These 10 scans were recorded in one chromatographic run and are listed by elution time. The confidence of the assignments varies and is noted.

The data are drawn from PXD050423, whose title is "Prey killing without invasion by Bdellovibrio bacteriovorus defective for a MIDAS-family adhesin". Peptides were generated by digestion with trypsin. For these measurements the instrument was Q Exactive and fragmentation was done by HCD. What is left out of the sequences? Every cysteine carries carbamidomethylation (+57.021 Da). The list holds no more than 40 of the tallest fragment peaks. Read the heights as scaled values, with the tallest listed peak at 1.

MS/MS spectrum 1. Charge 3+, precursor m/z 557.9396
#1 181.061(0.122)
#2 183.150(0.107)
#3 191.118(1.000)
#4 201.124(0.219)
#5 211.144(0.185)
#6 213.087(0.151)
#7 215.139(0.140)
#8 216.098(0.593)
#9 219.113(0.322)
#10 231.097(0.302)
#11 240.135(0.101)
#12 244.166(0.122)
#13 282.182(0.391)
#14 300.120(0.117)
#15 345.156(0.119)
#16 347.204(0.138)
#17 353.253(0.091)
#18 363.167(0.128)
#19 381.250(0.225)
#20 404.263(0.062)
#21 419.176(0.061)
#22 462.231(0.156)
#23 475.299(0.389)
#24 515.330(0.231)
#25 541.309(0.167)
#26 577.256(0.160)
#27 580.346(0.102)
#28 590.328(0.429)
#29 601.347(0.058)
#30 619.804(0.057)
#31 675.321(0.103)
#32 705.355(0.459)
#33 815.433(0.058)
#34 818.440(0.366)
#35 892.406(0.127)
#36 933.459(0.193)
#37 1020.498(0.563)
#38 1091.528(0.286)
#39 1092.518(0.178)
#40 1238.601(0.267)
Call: AFSQFASDLDDATRK, probability 99%
Mass error: +4.2 ppm | Residues whose order the peaks leave open: A1-F2, S3-Q4, T13-K15
Peak identities: a2 191.118, internal SQ 216.098, y9 1020.498, y6 705.355, y5 590.328, y4 475.299, y7 818.440, b2 219.113, y10 1091.528, y11 1238.601, y8 933.459, internal FSQ 363.167, internal FSQ-18 345.156, y12-17^2 675.321, y3 404.263, y11^2 619.804

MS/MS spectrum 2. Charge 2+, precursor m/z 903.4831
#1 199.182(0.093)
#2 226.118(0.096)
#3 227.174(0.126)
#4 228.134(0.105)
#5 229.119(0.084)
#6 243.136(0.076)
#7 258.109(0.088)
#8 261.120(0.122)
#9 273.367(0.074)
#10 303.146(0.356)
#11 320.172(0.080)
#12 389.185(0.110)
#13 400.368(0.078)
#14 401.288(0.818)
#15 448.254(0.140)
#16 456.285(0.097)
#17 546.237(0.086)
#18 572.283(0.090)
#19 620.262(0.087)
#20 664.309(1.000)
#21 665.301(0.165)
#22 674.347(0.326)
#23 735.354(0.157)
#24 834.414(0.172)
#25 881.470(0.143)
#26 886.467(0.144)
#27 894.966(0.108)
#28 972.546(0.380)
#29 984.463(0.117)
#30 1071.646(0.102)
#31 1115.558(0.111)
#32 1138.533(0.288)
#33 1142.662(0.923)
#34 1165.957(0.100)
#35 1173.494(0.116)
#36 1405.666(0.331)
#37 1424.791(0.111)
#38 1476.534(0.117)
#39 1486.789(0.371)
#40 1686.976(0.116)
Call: YRGTADAVTQNLDIIR, probability 85%
Mass error: +4.7 ppm | Residues whose order the peaks leave open: Y1-R2, G3-D6, T9-D13, I14-R16
Peak identities: b6 664.309, y10 1142.662, y3 401.288, y8 972.546, y14 1486.789, b2-17 303.146, b13 1405.666, b8 834.414, b7 735.354, internal II 227.174, prec-17^2 894.966, internal NL 228.134, internal II-28 199.182, internal ADA 258.109, internal LD 229.119, b2 320.172

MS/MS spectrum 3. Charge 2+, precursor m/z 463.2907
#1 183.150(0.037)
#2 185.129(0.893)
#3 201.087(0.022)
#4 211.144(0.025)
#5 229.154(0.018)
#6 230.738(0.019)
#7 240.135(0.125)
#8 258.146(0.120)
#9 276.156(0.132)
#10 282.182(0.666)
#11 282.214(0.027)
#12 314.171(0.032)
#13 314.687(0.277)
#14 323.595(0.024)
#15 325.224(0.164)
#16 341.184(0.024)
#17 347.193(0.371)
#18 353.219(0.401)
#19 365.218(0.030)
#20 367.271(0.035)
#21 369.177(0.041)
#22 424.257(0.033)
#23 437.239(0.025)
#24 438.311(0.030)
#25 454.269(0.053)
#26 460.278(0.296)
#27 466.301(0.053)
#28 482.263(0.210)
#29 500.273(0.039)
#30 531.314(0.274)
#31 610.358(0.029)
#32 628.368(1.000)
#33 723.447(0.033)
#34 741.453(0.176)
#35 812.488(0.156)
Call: IALPALAEK, probability 99%
Mass error: +2.6 ppm | Residues whose order the peaks leave open: E8-K9
Peak identities: y6 628.368, b2 185.129, internal ALP 282.182, internal ALPA 353.219, y3 347.193, y4 460.278, y6^2 314.687, y5 531.314, internal PALAE 482.263, y7 741.453, y8 812.488, y2 276.156, y2-18 258.146, b5 466.301, internal LP-28 183.150, y7-18 723.447, internal LAE 314.171, a5 438.311, y6-18 610.358, internal LP 211.144, internal AE 201.087

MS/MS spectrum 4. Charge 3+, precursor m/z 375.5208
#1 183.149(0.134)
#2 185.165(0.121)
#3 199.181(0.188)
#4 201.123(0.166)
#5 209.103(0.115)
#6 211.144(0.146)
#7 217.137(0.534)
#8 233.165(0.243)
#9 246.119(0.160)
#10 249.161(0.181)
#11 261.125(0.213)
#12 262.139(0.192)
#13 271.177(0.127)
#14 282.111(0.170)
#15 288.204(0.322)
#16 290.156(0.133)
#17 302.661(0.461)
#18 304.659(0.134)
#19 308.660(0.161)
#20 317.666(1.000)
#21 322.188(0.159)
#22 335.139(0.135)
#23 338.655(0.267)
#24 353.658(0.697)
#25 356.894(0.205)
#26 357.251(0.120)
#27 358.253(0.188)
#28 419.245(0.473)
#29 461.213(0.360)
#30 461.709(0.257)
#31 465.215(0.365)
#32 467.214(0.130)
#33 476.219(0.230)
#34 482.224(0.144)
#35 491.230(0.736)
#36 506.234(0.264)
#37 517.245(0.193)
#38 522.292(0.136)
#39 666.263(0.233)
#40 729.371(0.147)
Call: IALASPDMIR, carrying a calcium ion in place of two protons (+37.947 Da) at an undetermined site, probability 40%
Peak identities: y3 419.245, y2 288.204, y9^2 506.234, y8-18^2 461.709, y5^2 335.139, y2-17 271.177

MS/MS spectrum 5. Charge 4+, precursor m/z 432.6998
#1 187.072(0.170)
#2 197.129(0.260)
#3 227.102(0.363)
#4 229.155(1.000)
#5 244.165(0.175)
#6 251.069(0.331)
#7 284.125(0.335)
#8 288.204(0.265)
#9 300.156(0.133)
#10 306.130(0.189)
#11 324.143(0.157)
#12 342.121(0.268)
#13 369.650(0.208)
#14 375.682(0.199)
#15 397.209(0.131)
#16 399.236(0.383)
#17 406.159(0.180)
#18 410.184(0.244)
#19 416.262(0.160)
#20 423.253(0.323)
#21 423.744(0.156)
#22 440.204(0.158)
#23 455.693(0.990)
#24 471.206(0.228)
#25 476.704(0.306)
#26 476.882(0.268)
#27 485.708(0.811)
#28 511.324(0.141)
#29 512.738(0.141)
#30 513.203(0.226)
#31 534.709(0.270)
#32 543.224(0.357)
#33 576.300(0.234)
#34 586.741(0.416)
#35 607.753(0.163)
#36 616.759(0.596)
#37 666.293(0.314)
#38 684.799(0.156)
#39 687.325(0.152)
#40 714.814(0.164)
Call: LGEPVFDVQECQIR, carrying a calcium ion in place of two protons (+37.947 Da) at an undetermined site, probability 90%
Peak identities: y7^2 485.708, y9^2 616.759, y3-17 399.236, y8^2 543.224, internal GEP 284.125, y10^2 666.293, y7-18^2 476.704, y8-17^2 534.709, y2 288.204, y4 576.300, y11^2 714.814, y9-18^2 607.753, y3 416.262, b3 300.156, b4 397.209

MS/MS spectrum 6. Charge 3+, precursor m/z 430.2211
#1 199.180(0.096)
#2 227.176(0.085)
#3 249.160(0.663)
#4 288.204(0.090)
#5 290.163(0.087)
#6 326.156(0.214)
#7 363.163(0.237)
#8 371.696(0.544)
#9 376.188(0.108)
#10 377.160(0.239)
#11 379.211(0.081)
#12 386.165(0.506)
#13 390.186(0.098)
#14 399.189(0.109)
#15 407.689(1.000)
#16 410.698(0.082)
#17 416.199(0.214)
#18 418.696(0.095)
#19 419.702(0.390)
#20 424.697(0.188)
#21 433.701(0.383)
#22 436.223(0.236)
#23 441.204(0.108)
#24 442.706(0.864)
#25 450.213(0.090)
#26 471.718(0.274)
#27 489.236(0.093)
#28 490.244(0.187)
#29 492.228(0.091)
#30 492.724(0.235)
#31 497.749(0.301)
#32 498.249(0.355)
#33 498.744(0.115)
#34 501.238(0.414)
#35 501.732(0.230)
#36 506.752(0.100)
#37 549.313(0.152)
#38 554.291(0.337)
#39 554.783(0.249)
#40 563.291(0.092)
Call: YLLASLDQSLK plus a calcium ion in place of two protons (+37.947 Da), site not determined, probability 30%
Peak identities: a2 249.160, y9-17^2 498.249, y10-18^2 554.291, y9-18^2 497.749, y10-17^2 554.783, y8-18^2 441.204, y9^2 506.752, y10^2 563.291, y8^2 450.213

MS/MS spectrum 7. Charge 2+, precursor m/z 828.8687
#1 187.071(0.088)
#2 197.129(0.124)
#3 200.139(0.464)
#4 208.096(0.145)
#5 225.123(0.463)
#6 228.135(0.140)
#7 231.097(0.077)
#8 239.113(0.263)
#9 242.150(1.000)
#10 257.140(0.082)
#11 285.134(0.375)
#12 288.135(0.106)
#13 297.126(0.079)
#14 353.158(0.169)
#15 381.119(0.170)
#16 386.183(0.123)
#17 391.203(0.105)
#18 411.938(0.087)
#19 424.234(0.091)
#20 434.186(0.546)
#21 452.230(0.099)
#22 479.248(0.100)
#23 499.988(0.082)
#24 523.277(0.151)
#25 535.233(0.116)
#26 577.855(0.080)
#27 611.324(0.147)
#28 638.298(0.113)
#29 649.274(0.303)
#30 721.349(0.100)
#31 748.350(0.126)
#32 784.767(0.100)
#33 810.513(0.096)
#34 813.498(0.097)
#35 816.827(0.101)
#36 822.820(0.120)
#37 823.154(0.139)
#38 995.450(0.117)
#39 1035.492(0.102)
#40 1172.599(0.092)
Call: LQYGCTWVNTHFM, probability 99%
Mass error: +0.2 ppm | Residues whose order the peaks leave open: L1-Q2, Y3-W7, F12-M13
Peak identities: b2 242.150, y3 434.186, b2-17 225.123, y5 649.274, internal YGC 381.119, internal NTH 353.158, y6 748.350, internal THF 386.183, y4 535.233, y2 297.126

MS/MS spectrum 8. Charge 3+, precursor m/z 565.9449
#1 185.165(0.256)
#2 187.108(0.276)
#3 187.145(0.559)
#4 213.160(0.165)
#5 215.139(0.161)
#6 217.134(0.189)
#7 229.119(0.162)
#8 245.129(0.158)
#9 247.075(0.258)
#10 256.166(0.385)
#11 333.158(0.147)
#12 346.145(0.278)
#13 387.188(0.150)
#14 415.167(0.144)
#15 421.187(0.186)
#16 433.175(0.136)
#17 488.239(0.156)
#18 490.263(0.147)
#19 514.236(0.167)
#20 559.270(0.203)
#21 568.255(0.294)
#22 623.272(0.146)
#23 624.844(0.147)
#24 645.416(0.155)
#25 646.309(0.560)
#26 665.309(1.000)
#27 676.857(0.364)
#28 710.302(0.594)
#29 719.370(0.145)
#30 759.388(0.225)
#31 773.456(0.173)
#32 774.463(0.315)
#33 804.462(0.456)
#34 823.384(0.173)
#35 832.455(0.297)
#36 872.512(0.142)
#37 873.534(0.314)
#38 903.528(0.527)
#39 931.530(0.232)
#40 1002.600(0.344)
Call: SVMDVVELISAM[Oxidation]EEK, probability 90%
Mass error: +1.3 ppm | Residues whose order the peaks leave open: S1-V2, M3-D4, V5-L8, A11-K15
Peak identities: y6 710.302, y6-64 646.309, b2 187.108, y7-64 759.388, y5-64 559.270, y7 823.384, b5-18 514.236, y4-64 488.239, y3-18 387.188, y5 623.272, b4-18 415.167, b4 433.175

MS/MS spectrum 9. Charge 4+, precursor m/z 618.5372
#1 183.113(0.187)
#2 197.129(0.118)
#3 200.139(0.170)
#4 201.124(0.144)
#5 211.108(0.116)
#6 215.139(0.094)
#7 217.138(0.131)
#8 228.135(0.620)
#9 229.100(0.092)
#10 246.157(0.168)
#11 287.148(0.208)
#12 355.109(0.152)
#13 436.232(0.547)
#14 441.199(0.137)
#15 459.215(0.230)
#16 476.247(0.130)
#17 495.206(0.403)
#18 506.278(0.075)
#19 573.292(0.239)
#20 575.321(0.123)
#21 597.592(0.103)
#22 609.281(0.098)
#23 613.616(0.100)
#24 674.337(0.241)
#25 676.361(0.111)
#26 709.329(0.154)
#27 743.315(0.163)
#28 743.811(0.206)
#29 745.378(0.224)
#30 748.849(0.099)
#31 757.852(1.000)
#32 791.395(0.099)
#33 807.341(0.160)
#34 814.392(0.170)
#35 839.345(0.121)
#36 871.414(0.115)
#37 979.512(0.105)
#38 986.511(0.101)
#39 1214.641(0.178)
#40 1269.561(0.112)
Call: INTGVGFFDHMLDQIATHGGFR with a calcium ion in place of two protons (+37.947 Da) (unlocalised), probability 40%
Peak identities: b2 228.135, y4 436.232, y6 674.337, y5 573.292, y7 745.378, y5^2 287.148, b13^2 iso1 743.811, y11 1214.641, a2 200.139, b13^2 743.315, b14^2 807.341, b2-17 211.108, y9 986.511

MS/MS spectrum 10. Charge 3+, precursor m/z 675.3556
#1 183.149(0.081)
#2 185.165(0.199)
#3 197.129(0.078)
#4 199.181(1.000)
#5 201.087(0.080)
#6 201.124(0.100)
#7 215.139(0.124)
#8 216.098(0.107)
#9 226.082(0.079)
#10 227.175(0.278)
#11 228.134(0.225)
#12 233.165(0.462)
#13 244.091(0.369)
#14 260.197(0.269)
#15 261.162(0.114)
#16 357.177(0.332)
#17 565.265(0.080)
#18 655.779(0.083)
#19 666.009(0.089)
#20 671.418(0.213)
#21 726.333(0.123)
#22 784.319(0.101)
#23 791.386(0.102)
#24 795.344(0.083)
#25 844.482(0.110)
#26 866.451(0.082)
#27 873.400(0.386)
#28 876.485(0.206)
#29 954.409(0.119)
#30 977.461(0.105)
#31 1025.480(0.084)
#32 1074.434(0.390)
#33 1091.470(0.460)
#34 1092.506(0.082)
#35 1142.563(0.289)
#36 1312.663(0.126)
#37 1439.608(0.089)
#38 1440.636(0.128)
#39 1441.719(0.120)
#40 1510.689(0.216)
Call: IINELEGIFEGAGWNVIK with a sodium ion in place of a proton (+21.982 Da) (unlocalised), probability 40%
Peak identities: a2 199.181, internal INE 357.177, y10 1142.563, b2 227.175, y2 260.197, y12 1312.663, y13 1441.719, y8 844.482